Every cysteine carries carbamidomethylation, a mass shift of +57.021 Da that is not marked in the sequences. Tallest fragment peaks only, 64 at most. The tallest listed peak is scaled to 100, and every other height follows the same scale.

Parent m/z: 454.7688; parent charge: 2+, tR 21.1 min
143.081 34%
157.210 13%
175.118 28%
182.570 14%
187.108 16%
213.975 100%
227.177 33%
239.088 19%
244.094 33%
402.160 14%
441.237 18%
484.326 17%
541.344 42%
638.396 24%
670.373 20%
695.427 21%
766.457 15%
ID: AAAGPGPLVR
Confidence: 99%
Next best: nothing close
PTMs: none; Formula: C40H69N13O11; Calculated mass: 907.5240 Da; Precursor error: -1.0 ppm; Bonds covered: 6 of 9; Protein match: Deoxyguanosinetriphosphate triphosphohydrolase-like protein (dgt, P9WNY7); Precursor neutral mass: 907.523 Da
Peak labels: {"175.118": "y(1)", "484.326": "y(4)", "541.344": "y(5)", "638.396": "y(6)", "695.427": "y(7)", "766.457": "y(8)", "143.081": "b(2)"}

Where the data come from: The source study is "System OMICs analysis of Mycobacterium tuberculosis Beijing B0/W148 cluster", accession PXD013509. Material from Mycobacterium tuberculosis was analysed. The digesting enzyme was trypsin. What were the spectra measured on? Q Exactive.